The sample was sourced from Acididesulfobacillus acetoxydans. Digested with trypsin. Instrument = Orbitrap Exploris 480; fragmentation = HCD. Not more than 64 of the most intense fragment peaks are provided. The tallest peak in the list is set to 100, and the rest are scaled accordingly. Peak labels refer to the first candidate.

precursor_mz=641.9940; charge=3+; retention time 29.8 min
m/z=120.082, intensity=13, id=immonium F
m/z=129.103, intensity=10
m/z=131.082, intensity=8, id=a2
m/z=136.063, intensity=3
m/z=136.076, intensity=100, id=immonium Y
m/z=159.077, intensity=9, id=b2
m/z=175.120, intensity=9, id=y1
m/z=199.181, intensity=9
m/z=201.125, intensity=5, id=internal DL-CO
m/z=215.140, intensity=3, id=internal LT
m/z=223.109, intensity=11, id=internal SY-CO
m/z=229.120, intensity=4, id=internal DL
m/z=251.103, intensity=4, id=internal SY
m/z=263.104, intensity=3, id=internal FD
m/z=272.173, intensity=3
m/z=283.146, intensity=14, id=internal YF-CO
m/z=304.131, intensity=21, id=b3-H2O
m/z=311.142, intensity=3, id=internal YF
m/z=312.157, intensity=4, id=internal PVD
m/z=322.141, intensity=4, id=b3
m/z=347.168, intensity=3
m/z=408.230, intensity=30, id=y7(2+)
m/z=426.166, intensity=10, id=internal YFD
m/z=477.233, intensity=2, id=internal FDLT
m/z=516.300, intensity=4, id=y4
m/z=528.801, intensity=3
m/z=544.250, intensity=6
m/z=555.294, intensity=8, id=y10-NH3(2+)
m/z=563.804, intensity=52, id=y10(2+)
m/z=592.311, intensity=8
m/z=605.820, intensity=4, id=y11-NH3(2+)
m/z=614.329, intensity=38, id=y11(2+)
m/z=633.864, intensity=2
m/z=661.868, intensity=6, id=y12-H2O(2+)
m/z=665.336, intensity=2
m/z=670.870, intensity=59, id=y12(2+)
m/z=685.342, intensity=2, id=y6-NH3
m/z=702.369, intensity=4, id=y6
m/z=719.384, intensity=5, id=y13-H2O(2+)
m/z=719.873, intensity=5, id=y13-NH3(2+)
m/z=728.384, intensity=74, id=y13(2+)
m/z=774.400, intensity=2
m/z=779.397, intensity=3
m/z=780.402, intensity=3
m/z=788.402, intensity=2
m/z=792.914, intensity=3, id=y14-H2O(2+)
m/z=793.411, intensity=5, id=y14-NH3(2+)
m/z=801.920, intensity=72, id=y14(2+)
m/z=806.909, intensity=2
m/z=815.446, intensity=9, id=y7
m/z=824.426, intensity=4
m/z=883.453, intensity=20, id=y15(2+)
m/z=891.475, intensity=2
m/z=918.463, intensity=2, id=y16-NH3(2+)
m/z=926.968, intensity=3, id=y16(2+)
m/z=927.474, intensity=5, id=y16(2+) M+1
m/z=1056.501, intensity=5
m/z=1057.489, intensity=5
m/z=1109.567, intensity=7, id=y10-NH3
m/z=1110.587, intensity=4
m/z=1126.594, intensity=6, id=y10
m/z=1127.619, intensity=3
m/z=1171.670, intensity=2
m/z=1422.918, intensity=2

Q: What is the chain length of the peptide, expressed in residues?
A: The peptide has 17 residues.

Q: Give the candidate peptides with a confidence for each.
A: {"ASYFDLTPVDLGENARR": 0.99}

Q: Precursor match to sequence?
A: From the calculated m/z, 641.9902, an error of +6.0 ppm follows.

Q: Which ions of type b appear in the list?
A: b2 and b3.